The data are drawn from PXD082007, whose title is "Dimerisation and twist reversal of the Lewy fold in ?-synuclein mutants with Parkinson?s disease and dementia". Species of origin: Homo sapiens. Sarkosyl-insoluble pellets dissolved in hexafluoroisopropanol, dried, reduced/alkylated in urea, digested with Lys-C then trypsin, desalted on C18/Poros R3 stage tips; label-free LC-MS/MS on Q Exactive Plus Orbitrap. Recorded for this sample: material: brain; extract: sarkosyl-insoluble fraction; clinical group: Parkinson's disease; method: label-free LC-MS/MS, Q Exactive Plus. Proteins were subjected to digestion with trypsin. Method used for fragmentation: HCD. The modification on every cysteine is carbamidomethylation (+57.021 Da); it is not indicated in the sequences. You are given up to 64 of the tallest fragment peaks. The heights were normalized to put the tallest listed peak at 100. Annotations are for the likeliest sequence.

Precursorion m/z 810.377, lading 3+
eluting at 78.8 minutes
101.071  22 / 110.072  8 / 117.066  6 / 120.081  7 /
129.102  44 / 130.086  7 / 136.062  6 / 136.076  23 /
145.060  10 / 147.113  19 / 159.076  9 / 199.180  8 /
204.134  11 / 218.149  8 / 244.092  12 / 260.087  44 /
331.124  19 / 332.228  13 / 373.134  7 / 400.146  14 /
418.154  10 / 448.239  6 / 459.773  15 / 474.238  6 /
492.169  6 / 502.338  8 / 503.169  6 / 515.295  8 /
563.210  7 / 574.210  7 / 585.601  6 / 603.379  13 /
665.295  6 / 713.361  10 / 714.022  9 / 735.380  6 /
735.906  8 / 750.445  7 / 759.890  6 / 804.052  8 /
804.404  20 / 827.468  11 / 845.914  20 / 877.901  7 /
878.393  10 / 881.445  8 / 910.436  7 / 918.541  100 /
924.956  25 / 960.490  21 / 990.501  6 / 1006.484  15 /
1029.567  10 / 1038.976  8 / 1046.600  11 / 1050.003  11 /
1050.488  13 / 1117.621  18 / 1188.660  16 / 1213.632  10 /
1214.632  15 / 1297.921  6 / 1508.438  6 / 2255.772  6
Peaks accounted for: 147.11 [y1], 204.13 [y2], 332.23 [y3], 502.34 [y5], 603.38 [y6], 750.45 [y7], 918.54 [y9], 459.77 [y9(2+)], 1046.60 [y10], 1117.62 [y11], 1188.66 [y12], 759.89 [y16(2+)], 845.91 [y18(2+)], 881.45 [y19(2+)], 924.96 [y20(2+)], 1006.48 [y21(2+)], 1050.00 [y22(2+)], 145.06 [b2], 260.09 [b3], 331.12 [b4], 418.15 [b5], 129.10 [y1-H2O], 130.09 [y1-NH3], 1029.57 [y10-NH3], 515.30 [y10-NH3(2+)], 400.15 [b5-H2O], 563.21 [b6-H2O], 117.07 [a2], 159.08 [int AS], 244.09 [int GDA], 101.07 [Q immonium], 120.08 [F immonium], 136.08 [Y immonium]
Top candidate: SGDASYSAGDSGDAAAQPAFTGIKGK
Est. probability: 99%
PTMs: none; Monoisotopic mass: 2428.1143 Da; Intensity explained: 68%; Bonds covered: 18 of 25; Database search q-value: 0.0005; Protein: Band 4.1-like protein 3 (EPB41L3, Q9Y2J2); Protein positions: 867-892; Protein's organism: Homo sapiens; Precursor neutral mass: 2428.109 Da; Peptide ends: one end was not made by the enzyme; Order not shown by the fragments: S1-G2, G9-D10, S11-A14, P18-A19, G22-I23